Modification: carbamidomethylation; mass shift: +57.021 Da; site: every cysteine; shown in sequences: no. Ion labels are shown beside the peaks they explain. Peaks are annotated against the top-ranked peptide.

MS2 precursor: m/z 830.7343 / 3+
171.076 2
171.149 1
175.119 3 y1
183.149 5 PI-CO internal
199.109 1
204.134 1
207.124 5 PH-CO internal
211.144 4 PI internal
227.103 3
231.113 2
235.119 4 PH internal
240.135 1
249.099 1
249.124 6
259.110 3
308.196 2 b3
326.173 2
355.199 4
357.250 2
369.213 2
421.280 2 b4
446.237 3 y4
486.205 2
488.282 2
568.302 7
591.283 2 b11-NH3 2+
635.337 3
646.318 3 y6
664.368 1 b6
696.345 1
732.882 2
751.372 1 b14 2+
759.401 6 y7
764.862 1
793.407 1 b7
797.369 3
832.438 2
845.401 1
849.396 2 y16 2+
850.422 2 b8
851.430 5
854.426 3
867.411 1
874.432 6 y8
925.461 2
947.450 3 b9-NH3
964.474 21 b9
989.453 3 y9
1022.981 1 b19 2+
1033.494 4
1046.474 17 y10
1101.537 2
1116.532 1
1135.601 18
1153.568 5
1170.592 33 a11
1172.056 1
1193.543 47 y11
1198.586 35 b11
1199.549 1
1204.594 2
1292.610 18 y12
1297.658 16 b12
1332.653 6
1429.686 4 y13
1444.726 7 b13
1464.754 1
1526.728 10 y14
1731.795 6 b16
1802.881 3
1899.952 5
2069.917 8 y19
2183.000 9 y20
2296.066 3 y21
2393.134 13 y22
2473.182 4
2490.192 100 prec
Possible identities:
1) PPILNEEGNPHVFGDDIAEAAER - 99%
Formula: C108H164N30O38
Error: -0.5 ppm
Explained intensity: 77%
Residues the ladder does not order: N5-E6, A18-E19, A20-E22

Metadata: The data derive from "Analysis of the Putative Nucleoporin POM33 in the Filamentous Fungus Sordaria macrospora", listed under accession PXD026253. This sample is of Sordaria macrospora origin. Recorded for this sample: material: mycelium; medium: biomalt maize medium (BMM), liquid; time: 3 days growth; extract: anti-TagRFP-T pulldown, in-gel tryptic digest. Digestion enzyme: trypsin. Tandem mass spectra were obtained on Q Exactive HF. These are deconvoluted peaks, so an ion of higher charge, the precursor included, can appear at its 1+ m/z.